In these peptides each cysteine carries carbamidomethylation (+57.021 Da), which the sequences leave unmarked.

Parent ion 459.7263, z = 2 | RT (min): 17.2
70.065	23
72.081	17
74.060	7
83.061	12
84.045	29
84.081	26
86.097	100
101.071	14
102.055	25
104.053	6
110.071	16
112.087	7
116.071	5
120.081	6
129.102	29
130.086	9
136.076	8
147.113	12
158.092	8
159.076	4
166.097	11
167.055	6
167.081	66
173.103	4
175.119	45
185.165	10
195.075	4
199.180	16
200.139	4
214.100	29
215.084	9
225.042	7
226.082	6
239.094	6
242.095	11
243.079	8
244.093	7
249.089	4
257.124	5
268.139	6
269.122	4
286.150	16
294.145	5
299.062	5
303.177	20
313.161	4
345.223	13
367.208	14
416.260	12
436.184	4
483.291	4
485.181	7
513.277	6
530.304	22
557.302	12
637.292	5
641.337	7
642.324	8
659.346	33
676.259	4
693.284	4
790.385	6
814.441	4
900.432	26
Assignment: QMENIQR, very strong, 99%
Chemical formula: C36H63N13O13S | Calculated mass: 917.4389 Da | Cleavages seen: 6 of 6 | From protein: Calponin (A0A3Q0KL35) | Protein positions: 95-101 | Measured neutral mass: 917.438 Da | Stretches of unproven order: none
Fragment annotation: 86.097 = Imm-L/I, 175.119 = y1, 659.346 = y5, 84.045 = Imm-E-H2O, 102.055 = Imm-E, 530.304 = y4, 303.177 = y2, 286.150 = y2-NH3, 101.071 = a1, 416.260 = y3, 242.095 = b2-H2O, 243.079 = b2-NH3, 642.324 = y5-NH3, 158.092 = y1-NH3, 641.337 = y5-H2O, 112.087 = Imm-R-NH3, 485.181 = b4-H2O, 104.053 = Imm-M, 513.277 = y4-NH3, 790.385 = y6

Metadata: The sample derives from Schistosoma mansoni. Protein cleavage by trypsin.